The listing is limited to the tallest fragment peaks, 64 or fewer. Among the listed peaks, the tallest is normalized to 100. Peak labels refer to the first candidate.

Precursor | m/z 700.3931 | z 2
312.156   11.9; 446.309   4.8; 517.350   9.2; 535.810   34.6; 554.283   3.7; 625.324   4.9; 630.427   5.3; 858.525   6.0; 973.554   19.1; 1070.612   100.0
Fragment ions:
* 630.427 = y6
* 858.525 = y8
* 973.554 = y9
* 1070.612 = y10
* 535.810 = y10++
* 312.156 = b3-H2O
* 554.283 = int. PDDLL
* 625.324 = int. PDDLLA
Sequence: DTLPDDLLASVLK, probability 90%
Monoisotopic mass: 1398.7606 Da
Intensity explained: 93%
Bonds covered: 4 of 12
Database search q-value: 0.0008
Residues the ladder does not order: D1-L3, D6-L7, L8-K13

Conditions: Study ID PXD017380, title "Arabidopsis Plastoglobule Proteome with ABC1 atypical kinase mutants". The sample is from Arabidopsis thaliana. Sample conditions: strain: Col-0; time: 2.5 weeks growth; medium: soil, 16 hour photoperiod. Proteins were proteolysed with trypsin. Spectrometer: Q Exactive.